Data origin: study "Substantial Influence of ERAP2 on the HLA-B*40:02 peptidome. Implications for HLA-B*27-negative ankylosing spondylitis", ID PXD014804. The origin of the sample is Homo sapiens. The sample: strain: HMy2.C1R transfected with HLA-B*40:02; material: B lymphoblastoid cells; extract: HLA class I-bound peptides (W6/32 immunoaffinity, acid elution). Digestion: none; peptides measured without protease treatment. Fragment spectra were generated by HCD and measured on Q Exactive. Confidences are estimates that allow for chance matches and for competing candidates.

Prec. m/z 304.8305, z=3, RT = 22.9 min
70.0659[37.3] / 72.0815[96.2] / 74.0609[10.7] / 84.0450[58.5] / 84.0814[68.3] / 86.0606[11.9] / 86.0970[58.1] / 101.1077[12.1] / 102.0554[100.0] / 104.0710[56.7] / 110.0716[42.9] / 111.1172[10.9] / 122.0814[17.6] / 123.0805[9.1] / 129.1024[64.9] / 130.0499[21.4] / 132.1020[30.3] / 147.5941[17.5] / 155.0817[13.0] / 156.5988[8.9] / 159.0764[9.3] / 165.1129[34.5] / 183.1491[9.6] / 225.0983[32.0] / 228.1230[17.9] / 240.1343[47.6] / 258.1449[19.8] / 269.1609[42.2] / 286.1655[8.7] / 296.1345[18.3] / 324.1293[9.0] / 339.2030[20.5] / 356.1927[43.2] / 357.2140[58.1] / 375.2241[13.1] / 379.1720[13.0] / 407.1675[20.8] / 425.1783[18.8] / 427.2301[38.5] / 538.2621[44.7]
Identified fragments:
y1 +L: 132.1020
y2 +H: 269.1609
y3 +S: 356.1927
y4 +A: 427.2301
b2 +KE: 258.1449
b3 +V: 357.2140
y5-18: 538.2621
b2-18: 240.1343
b3-18: 339.2030
a1: 101.1077
int(AS): 159.0764
int(SH): 225.0983
int(ASH): 296.1345
int(EASH): 425.1783
V immonium: 72.0815
E-18 immonium: 84.0450
K-17 immonium: 84.0814
L/I immonium: 86.0970
E immonium: 102.0554
H immonium: 110.0716
Rank 1: KEVEASHL, 0.99
Chemical formula: C39H65N11O14
Calculated monoisotopic mass: 911.4712 Da
Bonds covered: 6 of 7
Protein's organism: Homo sapiens
Neutral mass: 911.470 Da
Stretches of unproven order: K1-E2